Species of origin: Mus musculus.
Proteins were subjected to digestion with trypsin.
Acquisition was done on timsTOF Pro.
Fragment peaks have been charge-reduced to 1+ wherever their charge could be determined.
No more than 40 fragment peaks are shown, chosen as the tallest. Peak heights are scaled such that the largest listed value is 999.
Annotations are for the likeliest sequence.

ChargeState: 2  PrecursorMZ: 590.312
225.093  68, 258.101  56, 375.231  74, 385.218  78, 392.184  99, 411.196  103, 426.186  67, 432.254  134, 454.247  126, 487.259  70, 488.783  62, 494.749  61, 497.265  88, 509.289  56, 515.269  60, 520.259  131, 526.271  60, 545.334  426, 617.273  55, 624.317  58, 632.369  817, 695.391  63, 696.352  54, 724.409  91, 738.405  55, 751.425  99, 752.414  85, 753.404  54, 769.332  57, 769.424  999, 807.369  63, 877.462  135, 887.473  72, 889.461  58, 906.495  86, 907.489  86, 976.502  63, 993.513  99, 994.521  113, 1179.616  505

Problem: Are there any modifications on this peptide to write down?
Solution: No modifications to list.

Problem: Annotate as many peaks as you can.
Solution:
ion	m/z
y_3 +LSR	375.231
y_4 +G	432.254
y_5 +L	545.334
y_6 +S	632.369
y_7 +H	769.424
y_7²⁺	385.218
y_8 +H	906.495
y_9 +S	993.513
y_9²⁺	497.265
b_4	411.196
y_7-H2O	751.425
y_7-NH3	752.414
y_8-NH3	889.461
y_9-NH3	976.502
b_6-H2O	617.273
p	1179.616
y_9 13C	994.521

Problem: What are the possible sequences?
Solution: SVSHHSLGLSR
Est. probability: 0.99
Other possibilities: none

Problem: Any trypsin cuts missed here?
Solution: The peptide contains none.

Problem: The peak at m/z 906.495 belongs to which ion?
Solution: At m/z 906.495: y_8, corresponding to the last 8 residues (HHSLGLSR), charge 1+.

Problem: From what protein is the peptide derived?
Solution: Testis expressed basic protein 1 (Tsbp1, A0A286YCY6), residues 48 to 58.

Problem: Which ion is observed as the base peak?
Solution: Ion: y_7. m/z: 769.424. Corresponds to the last 7 residues (HSLGLSR), charge 1+.